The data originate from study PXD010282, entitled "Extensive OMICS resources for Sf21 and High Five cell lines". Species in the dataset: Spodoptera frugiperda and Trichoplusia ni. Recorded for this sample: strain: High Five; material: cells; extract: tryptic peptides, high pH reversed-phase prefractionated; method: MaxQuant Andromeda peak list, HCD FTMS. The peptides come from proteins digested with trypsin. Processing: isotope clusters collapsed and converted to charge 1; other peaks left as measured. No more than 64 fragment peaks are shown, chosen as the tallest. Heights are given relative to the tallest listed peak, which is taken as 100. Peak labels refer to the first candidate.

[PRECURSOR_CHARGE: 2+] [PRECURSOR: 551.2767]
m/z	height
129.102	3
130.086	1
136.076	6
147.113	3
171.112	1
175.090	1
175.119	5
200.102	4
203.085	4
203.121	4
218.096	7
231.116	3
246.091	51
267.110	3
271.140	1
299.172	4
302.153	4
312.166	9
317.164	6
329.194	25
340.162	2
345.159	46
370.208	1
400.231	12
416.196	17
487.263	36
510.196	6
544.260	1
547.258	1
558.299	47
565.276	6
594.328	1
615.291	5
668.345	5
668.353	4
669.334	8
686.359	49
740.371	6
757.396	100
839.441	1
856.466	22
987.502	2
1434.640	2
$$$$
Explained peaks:
VA internal 171.112
y1 175.119
AQ internal 200.102
MV-CO internal 203.121
a2 218.096
MV internal 231.116
b2 246.091
y6-NH3^2+ 271.140
VAQ internal 299.172
MVA internal 302.153
y3-NH3 312.166
a3 317.164
y3 329.194
b3 345.159
VAQA internal 370.208
y4 400.231
b4 416.196
y5 487.263
b5 544.260
y6 558.299
b6 615.291
y7-H2O 668.345
y7-NH3 669.334
y7 686.359
y8-NH3 740.371
y8 757.396
y9-NH3 839.441
y9 856.466
y10 987.502
Match: (carb)-AMVAQASAPGR - highly likely
Mods: carbamylation on the N-terminus
Formula: C44H76N16O15S
Mass error: -0.8 ppm
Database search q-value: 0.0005
Neutral mass: 1100.539 Da
Order not shown by the fragments: P9-G10